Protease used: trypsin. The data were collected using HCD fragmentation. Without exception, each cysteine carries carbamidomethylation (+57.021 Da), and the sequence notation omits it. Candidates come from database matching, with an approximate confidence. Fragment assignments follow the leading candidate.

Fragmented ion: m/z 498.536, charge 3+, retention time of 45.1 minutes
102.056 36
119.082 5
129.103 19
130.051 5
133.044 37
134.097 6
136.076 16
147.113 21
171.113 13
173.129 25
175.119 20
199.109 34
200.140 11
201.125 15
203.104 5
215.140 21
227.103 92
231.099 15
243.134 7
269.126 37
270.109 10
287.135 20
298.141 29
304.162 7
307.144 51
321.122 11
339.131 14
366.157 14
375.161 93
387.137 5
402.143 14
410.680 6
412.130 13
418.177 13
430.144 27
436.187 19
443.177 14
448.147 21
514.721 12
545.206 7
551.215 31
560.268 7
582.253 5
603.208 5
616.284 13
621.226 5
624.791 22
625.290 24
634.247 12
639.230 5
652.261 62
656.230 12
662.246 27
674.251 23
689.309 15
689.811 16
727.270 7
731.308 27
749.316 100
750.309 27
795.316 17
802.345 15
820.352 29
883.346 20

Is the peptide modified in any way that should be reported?
No modifications to list.

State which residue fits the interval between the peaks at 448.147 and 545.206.
The interval measures 97.059 and matches proline (P), residue mass 97.053.

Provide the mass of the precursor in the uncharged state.
(m/z − 1.00728) × 3 = 1492.586 Da.

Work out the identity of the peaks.
147.113	y(1) +K
307.144	y(2) +C
436.187	y(3) +E
551.215	y(4) +D
652.261	y(5) +T
749.316	y(6) +P
375.161	y(6)++
820.352	y(7) +A
410.680	y(7)++
448.147	b(4)
545.206	b(5) +P
674.251	b(6) +E
129.103	y(1)-H2O
418.177	y(3)-H2O
634.247	y(5)-H2O
731.308	y(6)-H2O
366.157	y(6)-H2O++
802.345	y(7)-H2O
514.721	y(9)-H2O++
270.109	b(3)-H2O
430.144	b(4)-H2O
656.230	b(6)-H2O
727.270	b(7)-H2O
102.056	a(1)
171.113	internal-PT-CO
199.109	internal-PT
227.103	internal-PE
298.141	internal-PEA
387.137	internal-CPE
443.177	internal-PTDE
603.208	internal-PTDEC
133.044	imm C(cam)

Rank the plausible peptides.
EGTCPEAPTDECK
ID confidence: confident